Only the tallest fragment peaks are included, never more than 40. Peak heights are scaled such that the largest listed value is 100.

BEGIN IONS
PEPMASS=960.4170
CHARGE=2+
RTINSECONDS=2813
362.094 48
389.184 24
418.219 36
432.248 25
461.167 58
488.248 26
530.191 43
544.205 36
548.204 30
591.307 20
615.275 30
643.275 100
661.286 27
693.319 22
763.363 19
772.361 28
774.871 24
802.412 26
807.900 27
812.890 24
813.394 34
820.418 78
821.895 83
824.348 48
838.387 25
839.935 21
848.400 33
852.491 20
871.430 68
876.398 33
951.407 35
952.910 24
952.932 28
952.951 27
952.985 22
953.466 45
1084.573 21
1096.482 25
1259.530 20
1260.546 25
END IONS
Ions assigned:
ion	m/z
y3	418.219
b4	461.167
b5-18	530.191
b5	548.204
b6-18	643.275
b6	661.286
b7	824.348
y7	876.398
prec-18^2	951.407
y9	1096.482
y10	1259.530
Candidate peptides:
1. DMDVSIYGYTDNQGWR [90%]
PTMs: none | Chemical formula: C83H118N22O29S | Calculated monoisotopic mass: 1918.8156 Da | Share of listed intensity explained: 33% | Order not fixed by the main ion series: D1-V4, G8-Y9, T10-Q13, G14-R16

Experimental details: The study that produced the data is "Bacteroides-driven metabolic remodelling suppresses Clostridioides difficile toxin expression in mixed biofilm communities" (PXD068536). Taxon: Phocaeicola dorei CL02T00C15. Sample conditions: strain: CL02T00C15; medium: SAB+ broth. The protease used was trypsin. Data were collected on timsTOF Pro.